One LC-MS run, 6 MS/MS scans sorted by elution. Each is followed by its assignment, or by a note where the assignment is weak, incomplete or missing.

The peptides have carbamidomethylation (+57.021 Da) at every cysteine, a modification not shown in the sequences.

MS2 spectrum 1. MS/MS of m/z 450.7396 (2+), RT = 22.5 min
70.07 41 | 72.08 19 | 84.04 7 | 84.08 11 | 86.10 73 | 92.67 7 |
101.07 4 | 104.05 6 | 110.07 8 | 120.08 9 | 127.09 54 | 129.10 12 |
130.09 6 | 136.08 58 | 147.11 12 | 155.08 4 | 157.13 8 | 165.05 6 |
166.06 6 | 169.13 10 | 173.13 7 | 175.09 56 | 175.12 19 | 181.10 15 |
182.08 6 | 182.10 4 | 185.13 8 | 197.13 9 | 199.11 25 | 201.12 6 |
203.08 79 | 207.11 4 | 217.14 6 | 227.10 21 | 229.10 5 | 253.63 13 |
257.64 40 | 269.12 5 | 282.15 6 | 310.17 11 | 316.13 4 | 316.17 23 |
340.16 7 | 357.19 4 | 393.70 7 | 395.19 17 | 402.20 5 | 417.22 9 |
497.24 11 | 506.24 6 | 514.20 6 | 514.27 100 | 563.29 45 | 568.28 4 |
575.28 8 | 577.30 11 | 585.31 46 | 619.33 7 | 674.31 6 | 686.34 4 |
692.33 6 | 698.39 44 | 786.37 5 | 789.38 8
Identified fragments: 70.07 (imm. P); 86.10 (imm. L/I); 104.05 (imm. M); 127.09 (internal-PG-CO); 155.08 (internal-PG); 157.13 (internal-LA-CO); 175.09 (a2); 175.12 (y1); 185.13 (internal-LA); 203.08 (b2); 257.64 (y5^2); 269.12 (internal-PGN); 316.17 (b3); 340.16 (internal-APGN); 417.22 (y4); 497.24 (y5-NH3); 514.27 (y5); 568.28 (y6-NH3); 585.31 (y6); 698.39 (y7)
Rank 1: AMLAPGNAR (firm, 99%)
Mass error: -0.1 ppm | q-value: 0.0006 | Protein: Scavenger receptor cysteine-rich domain-containing protein DMBT1 (DMBT1, Q9UGM3) | Location: 540-548

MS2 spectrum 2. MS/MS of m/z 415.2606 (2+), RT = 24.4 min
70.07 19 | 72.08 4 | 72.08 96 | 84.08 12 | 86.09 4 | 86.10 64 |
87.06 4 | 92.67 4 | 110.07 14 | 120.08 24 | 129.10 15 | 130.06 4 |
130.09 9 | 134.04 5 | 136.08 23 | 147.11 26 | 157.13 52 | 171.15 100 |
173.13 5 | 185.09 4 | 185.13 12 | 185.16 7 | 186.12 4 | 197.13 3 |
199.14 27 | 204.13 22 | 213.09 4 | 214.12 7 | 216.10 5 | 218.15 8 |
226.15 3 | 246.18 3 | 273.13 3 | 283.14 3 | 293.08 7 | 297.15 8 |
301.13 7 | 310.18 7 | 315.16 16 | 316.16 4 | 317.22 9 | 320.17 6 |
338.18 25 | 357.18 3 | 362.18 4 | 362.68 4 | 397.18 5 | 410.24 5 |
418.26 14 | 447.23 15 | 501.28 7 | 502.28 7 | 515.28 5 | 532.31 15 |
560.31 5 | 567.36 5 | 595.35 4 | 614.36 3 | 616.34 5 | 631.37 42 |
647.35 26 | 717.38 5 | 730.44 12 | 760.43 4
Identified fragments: 72.08 (imm. V); 84.08 (imm. K-NH3); 86.10 (imm. L/I); 87.06 (imm. N); 129.10 (y1-H2O); 130.09 (y1-NH3); 147.11 (y1); 171.15 (a2); 186.12 (y2-H2O); 199.14 (b2); 204.13 (y2); 214.12 (internal-VN); 216.10 (internal-NT); 297.15 (internal-VNT-H2O); 315.16 (internal-VNT); 317.22 (y3); 418.26 (y4); 515.28 (y5-NH3); 532.31 (y5); 631.37 (y6); 730.44 (y7)
Rank 1: VVVNTLGK (firm, 99%)
Mass error: -0.3 ppm | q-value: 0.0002 | Protein: Polymeric immunoglobulin receptor (PIGR, P01833) | Location: 281-288

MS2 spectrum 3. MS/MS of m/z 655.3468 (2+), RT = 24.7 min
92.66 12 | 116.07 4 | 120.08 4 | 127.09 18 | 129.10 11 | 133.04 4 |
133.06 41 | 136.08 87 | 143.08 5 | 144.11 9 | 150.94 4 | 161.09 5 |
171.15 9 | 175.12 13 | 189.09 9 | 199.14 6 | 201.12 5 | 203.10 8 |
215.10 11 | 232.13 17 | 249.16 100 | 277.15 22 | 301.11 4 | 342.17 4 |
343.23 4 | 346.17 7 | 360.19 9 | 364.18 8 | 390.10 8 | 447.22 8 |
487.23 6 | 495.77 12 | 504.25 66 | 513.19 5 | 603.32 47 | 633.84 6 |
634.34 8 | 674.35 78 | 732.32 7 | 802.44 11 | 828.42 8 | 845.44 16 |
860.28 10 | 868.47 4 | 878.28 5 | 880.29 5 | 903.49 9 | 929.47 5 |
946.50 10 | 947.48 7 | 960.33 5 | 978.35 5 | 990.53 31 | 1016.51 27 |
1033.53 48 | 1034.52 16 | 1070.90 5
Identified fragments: 136.08 (imm. Y); 161.09 (internal-ST-CO); 175.12 (y1); 189.09 (internal-ST); 201.12 (internal-IS); 249.16 (a2); 277.15 (b2); 346.17 (b3-H2O); 360.19 (y3); 364.18 (b3); 447.22 (y4); 487.23 (y5-NH3); 504.25 (y5); 603.32 (y6); 674.35 (y7); 828.42 (y8-NH3); 845.44 (y8); 929.47 (y9-NH3); 946.50 (y9); 1016.51 (y10-NH3); 1033.53 (y10)
Rank 1: YISTK[Carbamyl]AVGSNAR (good, 90%)
Mass error: +0.3 ppm | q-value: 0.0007 | Protein: Protein-glutamine gamma-glutamyltransferase E (TGM3, Q08188) | Location: 422-433

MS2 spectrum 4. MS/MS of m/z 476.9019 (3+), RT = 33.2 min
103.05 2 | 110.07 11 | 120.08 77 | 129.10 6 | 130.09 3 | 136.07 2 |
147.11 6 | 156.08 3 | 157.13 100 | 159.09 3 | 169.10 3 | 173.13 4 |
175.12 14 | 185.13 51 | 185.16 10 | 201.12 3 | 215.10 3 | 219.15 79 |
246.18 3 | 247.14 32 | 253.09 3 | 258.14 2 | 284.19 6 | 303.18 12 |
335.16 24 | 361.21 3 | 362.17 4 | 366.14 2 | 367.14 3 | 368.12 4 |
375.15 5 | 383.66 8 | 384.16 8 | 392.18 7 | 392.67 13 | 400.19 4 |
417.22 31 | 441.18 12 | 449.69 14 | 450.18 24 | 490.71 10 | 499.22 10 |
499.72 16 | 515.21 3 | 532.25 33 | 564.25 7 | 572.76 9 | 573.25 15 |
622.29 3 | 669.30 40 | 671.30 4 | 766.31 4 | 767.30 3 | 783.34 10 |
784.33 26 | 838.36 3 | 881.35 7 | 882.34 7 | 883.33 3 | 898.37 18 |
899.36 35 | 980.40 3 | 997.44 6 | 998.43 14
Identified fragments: 110.07 (imm. H); 120.08 (imm. F); 157.13 (a2); 175.12 (y1); 185.13 (b2); 215.10 (internal-VD); 219.15 (internal-VF-CO); 247.14 (internal-VF); 253.09 (internal-N[Deamidated]H); 284.19 (b3); 303.18 (y2); 335.16 (y5^2); 362.17 (internal-FVD); 367.14 (internal-HDN); 368.12 (internal-DN[Deamidated]H); 383.66 (y6-H2O^2); 384.16 (y6-NH3^2); 392.67 (y6^2); 400.19 (y3-NH3); 417.22 (y3); 441.18 (y7-H2O^2); 450.18 (y7^2); 490.71 (y8-H2O^2); 499.72 (y8^2); 515.21 (y4-NH3); 532.25 (y4); 564.25 (y9-H2O^2); 573.25 (y9^2); 669.30 (y5); 766.31 (y6-H2O); 767.30 (y6-NH3); 784.33 (y6); 881.35 (y7-H2O); 882.34 (y7-NH3); 899.36 (y7); 980.40 (y8-H2O); 998.43 (y8)
Rank 1: ALVFVDN[Deamidated]HDNQR (good, 90%) or ALVFVDNHDNQR selected as M+1 (speculative, 10%)
Mass error: +3.2 ppm | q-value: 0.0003

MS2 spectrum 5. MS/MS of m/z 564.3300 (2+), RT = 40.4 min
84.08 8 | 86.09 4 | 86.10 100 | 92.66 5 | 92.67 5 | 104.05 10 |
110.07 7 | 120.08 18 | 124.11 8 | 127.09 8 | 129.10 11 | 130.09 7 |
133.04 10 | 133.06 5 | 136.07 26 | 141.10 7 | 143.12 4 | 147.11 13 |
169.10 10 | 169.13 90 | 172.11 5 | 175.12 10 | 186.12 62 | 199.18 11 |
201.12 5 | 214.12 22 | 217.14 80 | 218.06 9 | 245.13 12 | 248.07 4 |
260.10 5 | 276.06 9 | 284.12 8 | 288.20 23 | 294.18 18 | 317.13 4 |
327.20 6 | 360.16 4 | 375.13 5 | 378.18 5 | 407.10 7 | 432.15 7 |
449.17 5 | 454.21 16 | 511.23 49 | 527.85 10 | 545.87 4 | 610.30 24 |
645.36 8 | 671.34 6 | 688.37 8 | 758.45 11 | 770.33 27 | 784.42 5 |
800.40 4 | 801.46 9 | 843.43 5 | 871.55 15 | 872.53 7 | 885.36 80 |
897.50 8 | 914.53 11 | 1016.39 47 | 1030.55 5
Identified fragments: 86.10 (imm. L/I); 175.12 (y1); 186.12 (a2); 214.12 (b2); 288.20 (y2); 327.20 (b3); 671.34 (y5-NH3); 688.37 (y5); 784.42 (y6-NH3); 801.46 (y6); 897.50 (y7-NH3); 914.53 (y7)
Rank 1: NVLINK[Carbamyl]DIR (fair, 65%) or other (speculative, 35%)

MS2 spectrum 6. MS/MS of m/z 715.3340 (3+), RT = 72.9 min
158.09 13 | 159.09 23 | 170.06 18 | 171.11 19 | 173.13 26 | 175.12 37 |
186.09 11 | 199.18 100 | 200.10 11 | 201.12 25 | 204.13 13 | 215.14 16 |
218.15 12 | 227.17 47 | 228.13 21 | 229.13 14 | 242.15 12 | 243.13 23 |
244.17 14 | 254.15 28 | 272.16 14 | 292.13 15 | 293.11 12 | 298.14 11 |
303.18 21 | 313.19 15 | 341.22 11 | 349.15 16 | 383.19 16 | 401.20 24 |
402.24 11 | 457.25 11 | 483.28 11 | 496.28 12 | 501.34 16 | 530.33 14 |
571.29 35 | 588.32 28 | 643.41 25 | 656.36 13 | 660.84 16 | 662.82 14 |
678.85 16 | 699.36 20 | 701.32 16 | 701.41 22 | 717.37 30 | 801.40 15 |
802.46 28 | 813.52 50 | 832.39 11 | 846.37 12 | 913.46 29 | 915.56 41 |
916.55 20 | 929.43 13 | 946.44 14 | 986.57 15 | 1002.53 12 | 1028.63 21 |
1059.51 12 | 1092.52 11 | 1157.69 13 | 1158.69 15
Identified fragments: 158.09 (y1-NH3); 175.12 (y1); 303.18 (y2); 401.20 (b7^2); 801.40 (b7)
Rank 1: RSSSFHVSM[Oxidation]DFLEDPSQR selected as M+3 (speculative, 20%) or TDDYLDQPCYETINRIK (speculative, 15%) or other (fair, 65%)

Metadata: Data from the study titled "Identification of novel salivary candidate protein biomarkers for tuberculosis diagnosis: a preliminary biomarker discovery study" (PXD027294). The sample derives from Homo sapiens. The sample: material: saliva. Digested with trypsin. For these measurements the instrument was Q Exactive and fragmentation was done by HCD.